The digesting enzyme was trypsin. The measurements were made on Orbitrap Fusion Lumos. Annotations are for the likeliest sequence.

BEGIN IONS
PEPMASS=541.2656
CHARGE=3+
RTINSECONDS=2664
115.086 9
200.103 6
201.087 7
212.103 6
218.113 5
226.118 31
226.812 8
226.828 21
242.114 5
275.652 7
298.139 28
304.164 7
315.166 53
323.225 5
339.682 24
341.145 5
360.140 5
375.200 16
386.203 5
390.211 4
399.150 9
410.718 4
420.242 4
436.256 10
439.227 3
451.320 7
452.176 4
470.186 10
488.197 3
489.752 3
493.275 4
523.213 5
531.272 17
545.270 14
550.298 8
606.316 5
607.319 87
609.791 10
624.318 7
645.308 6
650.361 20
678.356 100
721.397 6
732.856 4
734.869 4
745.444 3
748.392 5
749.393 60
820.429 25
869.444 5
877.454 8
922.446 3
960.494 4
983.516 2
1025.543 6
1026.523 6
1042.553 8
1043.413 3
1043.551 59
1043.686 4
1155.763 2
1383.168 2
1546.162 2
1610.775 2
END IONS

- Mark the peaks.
  218.113 y2+ | 315.166 y3+ | 386.203 y4+ | 436.256 b1+ | 493.275 b2+ | 550.298 b3+ | 607.319 b4+ | 678.356 b5+ | 749.393 b6+ | 820.429 b7+ | 877.454 b8+ | 200.103 y2-H2O+ | 201.087 y2-NH3+ | 298.139 y3-NH3+ | 960.494 b9-H2O+ | 650.361 a5+ | 721.397 a6+ | 226.118 internal PQ | 360.140 internal TEE

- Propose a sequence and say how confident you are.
  [+304.2071]-MGGGAAAGTEEAPQA [confident]

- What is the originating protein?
  Large ribosomal subunit protein uL10 (rplJ, Q6MJ05), residues 168 to 182.

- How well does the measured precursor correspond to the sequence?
  We calculate m/z 541.2652, so the error is +0.7 ppm.

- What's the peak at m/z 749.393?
  m/z 749.393 is identified as b6+, representing the first 6 residues (MGGGAA), charge 1+.